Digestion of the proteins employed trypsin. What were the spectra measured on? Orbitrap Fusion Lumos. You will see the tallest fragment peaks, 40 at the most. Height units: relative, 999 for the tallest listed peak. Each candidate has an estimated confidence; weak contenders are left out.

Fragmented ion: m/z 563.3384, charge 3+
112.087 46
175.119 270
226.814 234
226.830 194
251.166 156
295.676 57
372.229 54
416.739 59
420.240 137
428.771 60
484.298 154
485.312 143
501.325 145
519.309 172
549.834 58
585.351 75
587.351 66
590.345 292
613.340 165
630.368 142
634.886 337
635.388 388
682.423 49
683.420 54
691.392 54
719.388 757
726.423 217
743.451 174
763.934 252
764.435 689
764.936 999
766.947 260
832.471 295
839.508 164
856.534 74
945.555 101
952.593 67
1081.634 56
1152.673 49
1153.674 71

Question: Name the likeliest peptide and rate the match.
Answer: (tmtpro)-DVAEILLEGLRR
Confidence: 0.99

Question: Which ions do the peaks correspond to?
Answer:
ion	m/z
imm. R-NH3	112.09
y1	175.12
y4++	251.17
y6++	372.23
b1	420.24
y7++	428.77
y4-NH3	484.30
y8++	485.31
y4	501.33
b2	519.31
y9++	549.83
y10++	585.35
b3	590.35
y5-NH3	613.34
y5	630.37
y11++	634.89
y11++ M+1	635.39
a4	691.39
b4	719.39
y6-NH3	726.42
y6	743.45
b5	832.47
y7-NH3	839.51
y7	856.53
b6	945.56
y8-NH3	952.59
y9-NH3	1081.63
y10-NH3	1152.67